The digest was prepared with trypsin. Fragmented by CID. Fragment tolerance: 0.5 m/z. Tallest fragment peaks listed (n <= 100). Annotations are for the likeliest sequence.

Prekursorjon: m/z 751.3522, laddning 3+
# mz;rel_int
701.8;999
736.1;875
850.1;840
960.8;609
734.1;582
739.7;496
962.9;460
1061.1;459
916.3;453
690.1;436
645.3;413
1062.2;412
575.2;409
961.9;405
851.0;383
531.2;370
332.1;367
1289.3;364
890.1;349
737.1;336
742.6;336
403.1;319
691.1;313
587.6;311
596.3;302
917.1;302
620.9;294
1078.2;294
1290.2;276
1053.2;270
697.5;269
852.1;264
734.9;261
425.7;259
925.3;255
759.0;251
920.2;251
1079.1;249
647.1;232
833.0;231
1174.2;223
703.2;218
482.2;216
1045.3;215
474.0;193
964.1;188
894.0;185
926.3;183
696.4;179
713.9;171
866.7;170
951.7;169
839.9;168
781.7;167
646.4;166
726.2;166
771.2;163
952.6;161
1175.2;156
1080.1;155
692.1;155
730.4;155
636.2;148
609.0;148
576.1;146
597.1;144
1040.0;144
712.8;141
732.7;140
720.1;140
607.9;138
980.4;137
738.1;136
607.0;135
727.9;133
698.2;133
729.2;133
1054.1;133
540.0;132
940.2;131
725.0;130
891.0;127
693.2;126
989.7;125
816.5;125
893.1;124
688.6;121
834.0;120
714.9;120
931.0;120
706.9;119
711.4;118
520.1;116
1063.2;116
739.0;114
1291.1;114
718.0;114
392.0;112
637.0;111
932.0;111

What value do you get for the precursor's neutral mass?
2251.035 Da, from (m/z − 1.00728) × 3.

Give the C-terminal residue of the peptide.
Residue: lysine (K).

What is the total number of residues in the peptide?
Its length is 20 residues.

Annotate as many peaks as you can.
- y3 +GQK, 332.1
- y4 +A, 403.1
- y5 +A, 474.0
- y6 +T, 575.2
- y7 +D, 690.1
- y8 +C[Carbamidomethyl], 850.1
- y10 +DL, 1078.2
- y11^2+ +L, 596.3
- y14^2+ +PEV, 759.0
- y15^2+ +D, 816.5
- y16^2+ +T, 866.7
- y17^2+ +Q, 931.0
- b3 +YEV, 392.0
- b4 +Q, 520.1
- b5 +T, 620.9
- b6 +D, 736.1
- b9 +PEV, 1061.1
- b10^2+ +L, 587.6
- b11 +D, 1289.3
- b11^2+, 645.3
- b12^2+ +L, 701.8
- b13^2+ +C[Carbamidomethyl], 781.7
- b15^2+ +DT, 890.1
- b16^2+ +A, 925.3
- b17^2+ +A, 960.8
- b19^2+ +GQ, 1053.2
- b16-18^2+, 916.3
- y18^2+ or b18-18^2+, 980.4
- y6 M+1, 576.1
- b6 M+1, 737.1
- y8 M+1, 851.0
- y10 M+1, 1079.1
- b11 M+1, 1290.2

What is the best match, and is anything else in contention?
YEVQTDPEVLDLC[Carbamidomethyl]DTAAGQK
Assignment confidence: 99%

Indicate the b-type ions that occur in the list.
b3, b4, b5, b6, b9, b10, b11, b12, b13, b15, b16, b17 and b19.

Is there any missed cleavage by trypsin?
None present.

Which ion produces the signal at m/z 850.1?
m/z 850.1: y8, the last 8 residues (CDTAAGQK), charge 1+.

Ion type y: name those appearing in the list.
y3, y4, y5, y6, y7, y8, y10, y11, y14, y15, y16 and y17.